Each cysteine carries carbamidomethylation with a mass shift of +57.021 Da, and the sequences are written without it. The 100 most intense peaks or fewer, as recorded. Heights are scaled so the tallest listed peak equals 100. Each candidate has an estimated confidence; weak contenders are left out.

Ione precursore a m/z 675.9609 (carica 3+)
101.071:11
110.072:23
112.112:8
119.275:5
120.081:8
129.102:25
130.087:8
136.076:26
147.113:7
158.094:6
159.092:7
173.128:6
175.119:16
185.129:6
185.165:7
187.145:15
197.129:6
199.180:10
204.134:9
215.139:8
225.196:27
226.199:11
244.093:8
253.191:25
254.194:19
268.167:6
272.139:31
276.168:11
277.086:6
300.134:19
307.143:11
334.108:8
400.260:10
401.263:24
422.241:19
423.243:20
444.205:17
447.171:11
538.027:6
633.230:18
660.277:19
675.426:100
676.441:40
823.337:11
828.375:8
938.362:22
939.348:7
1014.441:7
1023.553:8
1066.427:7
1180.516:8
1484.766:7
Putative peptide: [+26.0157]-SWM[+15.9949]EGLTLQDYSEHCK
Confidence: 0.90
Modified residues: an acetaldehyde adduct on the N-terminus and oxidation on M3; Monoisotopic mass: 2024.8608 Da; Precursor error: +0.0 ppm; Intensity explained: 36%; Protein: 26S proteasome non-ATPase regulatory subunit 14 (PSMD14, O00487); Residues: 224-239; Order not fixed by the main ion series: S1-W2, E4-G5, L6-L8, S12-E13
Fragment assignments: 147.113 -> y1 | 307.143 -> y2 | 444.205 -> y3 | 660.277 -> y5 | 823.337 -> y6 | 938.362 -> y7 | 1066.427 -> y8 | 300.134 -> b2 | 447.171 -> b3 | 633.230 -> b5 | 129.102 -> y1-H2O | 130.087 -> y1-NH3 | 272.139 -> a2 | 334.108 -> int(M[+15.9949]EG) | 101.071 -> Imm-Q | 110.072 -> Imm-H | 136.076 -> Imm-Y | 159.092 -> Imm-W

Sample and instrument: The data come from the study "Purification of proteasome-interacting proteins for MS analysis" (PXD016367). Sample: Homo sapiens. The sample: strain: HCT116; material: cells; genotype: PSMD6-EGFP-3xFLAG knock-in (homozygous); treatment: formaldehyde cross-linking 0.2%; extract: anti-FLAG pull-down, FLAG peptide elution. The digesting enzyme was trypsin. How were the spectra acquired? On Q Exactive, using HCD.